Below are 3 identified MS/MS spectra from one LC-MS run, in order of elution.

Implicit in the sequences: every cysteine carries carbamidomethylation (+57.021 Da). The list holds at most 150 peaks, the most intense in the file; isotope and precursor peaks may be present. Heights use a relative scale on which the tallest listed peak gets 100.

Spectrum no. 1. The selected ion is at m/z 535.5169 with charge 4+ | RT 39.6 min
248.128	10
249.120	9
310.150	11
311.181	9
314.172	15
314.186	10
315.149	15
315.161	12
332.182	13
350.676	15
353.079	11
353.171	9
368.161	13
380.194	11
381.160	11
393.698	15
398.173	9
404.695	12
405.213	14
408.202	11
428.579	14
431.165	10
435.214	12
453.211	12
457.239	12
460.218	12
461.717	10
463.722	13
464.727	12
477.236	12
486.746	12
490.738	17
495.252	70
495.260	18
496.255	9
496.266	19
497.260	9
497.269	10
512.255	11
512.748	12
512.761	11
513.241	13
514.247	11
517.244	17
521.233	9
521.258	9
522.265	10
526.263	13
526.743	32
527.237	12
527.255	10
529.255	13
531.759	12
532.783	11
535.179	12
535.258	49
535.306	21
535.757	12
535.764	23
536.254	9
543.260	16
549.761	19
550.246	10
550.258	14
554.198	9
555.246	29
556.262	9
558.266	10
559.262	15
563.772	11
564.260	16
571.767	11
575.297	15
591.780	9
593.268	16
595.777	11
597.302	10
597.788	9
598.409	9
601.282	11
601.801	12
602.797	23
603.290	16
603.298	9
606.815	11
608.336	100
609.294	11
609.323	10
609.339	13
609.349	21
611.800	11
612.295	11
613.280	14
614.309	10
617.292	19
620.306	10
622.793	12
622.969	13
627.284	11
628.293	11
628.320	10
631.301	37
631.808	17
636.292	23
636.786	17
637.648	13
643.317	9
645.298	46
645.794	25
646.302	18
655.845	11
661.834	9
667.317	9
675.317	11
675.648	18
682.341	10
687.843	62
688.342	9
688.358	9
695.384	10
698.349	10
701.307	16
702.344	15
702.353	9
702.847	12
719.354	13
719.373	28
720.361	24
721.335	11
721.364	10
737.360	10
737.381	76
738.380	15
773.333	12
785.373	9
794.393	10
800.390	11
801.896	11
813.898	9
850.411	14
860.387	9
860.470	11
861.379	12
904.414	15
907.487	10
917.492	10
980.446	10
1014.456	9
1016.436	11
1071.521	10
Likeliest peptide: TAHSKPGNEFYGLEIYQGK [90%]
Peak assignments:
248.13  y4++
310.15  b3
315.16  y3-NH3
368.16  int. FYG
405.21  int. IYQ
453.21  b9-NH3++
461.72  b9++
495.25  y4
496.26  y4 M+1
526.74  b10-NH3++
527.26  y9-NH3++
603.29  b16+++
608.34  y5
609.34  y5 M+1
636.29  b12-H2O++
636.79  b12-NH3++
645.30  b12++
645.79  b12++ M+1
719.37  y6-H2O
720.36  y6-NH3
721.36  y6-NH3 M+1
737.38  y6
738.38  y6 M+1
813.90  b15-H2O++
904.41  b9-H2O
907.49  y8

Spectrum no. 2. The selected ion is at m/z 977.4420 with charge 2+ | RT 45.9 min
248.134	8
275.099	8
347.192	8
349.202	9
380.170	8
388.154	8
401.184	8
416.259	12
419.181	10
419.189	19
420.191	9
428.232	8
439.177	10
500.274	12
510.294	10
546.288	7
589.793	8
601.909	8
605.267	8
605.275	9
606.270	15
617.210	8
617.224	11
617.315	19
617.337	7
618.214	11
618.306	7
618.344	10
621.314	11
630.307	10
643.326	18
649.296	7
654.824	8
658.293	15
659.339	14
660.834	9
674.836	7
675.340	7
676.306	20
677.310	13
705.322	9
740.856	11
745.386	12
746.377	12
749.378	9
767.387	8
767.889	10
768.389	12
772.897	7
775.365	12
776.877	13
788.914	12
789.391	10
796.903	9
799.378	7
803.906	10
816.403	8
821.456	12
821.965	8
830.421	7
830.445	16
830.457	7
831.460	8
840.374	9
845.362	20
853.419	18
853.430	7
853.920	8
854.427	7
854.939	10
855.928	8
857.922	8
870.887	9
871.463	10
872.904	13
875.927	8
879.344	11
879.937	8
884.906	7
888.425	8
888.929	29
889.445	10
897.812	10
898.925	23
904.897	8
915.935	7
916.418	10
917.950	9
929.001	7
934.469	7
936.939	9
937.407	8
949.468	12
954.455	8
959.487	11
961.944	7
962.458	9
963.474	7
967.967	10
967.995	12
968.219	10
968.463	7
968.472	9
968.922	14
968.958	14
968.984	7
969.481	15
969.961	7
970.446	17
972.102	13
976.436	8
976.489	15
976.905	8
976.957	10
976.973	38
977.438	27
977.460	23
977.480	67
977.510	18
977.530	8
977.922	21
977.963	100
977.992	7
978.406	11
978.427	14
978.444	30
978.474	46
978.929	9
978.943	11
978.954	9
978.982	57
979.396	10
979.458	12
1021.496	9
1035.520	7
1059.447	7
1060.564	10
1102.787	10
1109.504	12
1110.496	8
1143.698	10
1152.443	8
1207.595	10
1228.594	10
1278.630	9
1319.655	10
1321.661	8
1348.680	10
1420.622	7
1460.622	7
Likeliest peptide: CNLSCPICFANSNALGR [90%]
Peak assignments:
388.15  b3
416.26  y4
617.21  b5-H2O
617.34  y6
845.36  b7
888.43  y16-H2O++
888.93  y16-NH3++
949.47  y9
968.92  precursor-NH3++
977.44  precursor++
1109.50  y10
1152.44  b9
1319.66  y12

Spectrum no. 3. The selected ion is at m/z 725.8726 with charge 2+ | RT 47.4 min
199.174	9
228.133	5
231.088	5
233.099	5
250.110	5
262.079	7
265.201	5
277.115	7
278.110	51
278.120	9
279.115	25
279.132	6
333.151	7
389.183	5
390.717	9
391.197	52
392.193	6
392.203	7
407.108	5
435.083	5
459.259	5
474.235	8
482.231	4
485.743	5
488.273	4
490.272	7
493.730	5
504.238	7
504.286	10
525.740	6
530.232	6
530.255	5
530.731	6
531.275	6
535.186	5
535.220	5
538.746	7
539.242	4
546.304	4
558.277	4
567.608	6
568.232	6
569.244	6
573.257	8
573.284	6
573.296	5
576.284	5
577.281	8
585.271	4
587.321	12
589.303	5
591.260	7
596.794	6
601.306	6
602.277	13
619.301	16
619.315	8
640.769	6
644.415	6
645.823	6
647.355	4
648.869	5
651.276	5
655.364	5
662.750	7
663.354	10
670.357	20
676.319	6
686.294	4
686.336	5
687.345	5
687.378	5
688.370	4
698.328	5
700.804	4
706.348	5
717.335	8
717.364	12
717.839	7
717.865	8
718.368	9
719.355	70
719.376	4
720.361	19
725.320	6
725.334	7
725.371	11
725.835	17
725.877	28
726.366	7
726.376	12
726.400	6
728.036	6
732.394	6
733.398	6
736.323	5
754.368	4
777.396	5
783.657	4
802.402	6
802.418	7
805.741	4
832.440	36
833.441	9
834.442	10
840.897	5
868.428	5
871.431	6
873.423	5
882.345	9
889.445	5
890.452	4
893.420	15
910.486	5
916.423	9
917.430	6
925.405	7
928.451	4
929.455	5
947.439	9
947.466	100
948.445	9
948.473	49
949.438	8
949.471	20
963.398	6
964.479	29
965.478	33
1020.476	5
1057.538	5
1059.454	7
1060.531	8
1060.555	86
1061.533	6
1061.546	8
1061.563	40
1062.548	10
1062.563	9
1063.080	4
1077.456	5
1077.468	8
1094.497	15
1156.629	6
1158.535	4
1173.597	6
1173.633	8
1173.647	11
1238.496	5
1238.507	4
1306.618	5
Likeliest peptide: YNIIDIGTAEVDK [90%]
Peak assignments:
228.13  int. NI
278.11  b2
391.20  b3
392.20  b3 M+1
474.24  y9++
504.29  b4
587.32  y11++
602.28  b5-NH3
619.32  b5
717.36  precursor-NH3++
717.87  precursor-NH3++ M+1
718.37  precursor-NH3++ M+2
719.36  y7
720.36  y7 M+1
725.88  precursor++
726.38  precursor++ M+1
732.39  b6
832.44  y8
833.44  y8 M+1
873.42  b8-NH3
929.46  y9-H2O
947.47  y9
948.47  y9 M+1
949.47  y9 M+2
1060.56  y10
1061.56  y10 M+1
1062.56  y10 M+2
1173.63  y11

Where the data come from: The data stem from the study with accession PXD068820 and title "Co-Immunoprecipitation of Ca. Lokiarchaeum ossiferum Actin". Sample: Candidatus Lokiarchaeum ossiferum. Conditions of this sample: material: formaldehyde-crosslinked cell lysate; treatment: anti-Lokiactin antibody pull-down; extract: immunoprecipitation, on-bead digest. Digestion protease: trypsin. Data acquired on timsTOF HT.